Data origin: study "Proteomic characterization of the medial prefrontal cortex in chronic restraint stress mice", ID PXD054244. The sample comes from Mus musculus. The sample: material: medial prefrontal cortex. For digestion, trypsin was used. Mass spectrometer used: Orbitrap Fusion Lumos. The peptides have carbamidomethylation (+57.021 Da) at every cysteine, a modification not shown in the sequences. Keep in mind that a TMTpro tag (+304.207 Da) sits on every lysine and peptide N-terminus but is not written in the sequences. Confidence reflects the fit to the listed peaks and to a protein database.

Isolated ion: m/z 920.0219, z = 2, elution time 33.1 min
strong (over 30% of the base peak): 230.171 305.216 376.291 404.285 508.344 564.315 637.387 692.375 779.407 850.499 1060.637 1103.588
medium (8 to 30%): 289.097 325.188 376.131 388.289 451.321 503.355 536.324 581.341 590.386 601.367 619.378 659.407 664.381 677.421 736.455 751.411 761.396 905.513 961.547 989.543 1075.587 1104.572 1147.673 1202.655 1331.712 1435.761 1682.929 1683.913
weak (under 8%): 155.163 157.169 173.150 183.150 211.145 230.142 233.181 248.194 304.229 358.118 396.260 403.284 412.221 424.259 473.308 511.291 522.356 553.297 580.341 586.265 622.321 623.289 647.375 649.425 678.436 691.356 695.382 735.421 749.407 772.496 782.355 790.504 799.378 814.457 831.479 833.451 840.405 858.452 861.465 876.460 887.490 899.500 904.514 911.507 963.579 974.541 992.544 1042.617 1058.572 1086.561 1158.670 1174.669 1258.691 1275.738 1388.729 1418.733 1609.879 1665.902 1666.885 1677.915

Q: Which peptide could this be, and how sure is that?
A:
- VCQSPINVEGK - 99%

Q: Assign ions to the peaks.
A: 183.15 (internal-PI-CO), 211.15 (internal-PI), 289.10 (internal-CQ), 305.22 (tag ion), 325.19 (internal-PIN), 358.12 (internal-CQS-H2O), 376.13 (internal-CQS), 376.29 (a1), 404.29 (b1), 412.22 (internal-SPIN), 424.26 (internal-PINV), 451.32 (y1), 508.34 (y2), 536.32 (a2), 553.30 (internal-PINVE), 564.32 (b2), 619.38 (y3-H2O), 637.39 (y3), 664.38 (a3), 692.38 (b3), 736.46 (y4), 751.41 (a4), 761.40 (b4-H2O), 779.41 (b4), 850.50 (y5), 858.45 (b5-H2O), 876.46 (b5), 911.51 (parent-NH3^2+), 961.55 (a6), 963.58 (y6), 989.54 (b6), 1042.62 (y7-H2O), 1060.64 (y7), 1075.59 (a7), 1086.56 (b7-NH3), 1103.59 (b7), 1147.67 (y8), 1174.67 (a8), 1202.66 (b8), 1258.69 (y9-NH3), 1275.74 (y9), 1331.71 (b9), 1388.73 (b10), 1418.73 (y10-NH3), 1435.76 (y10)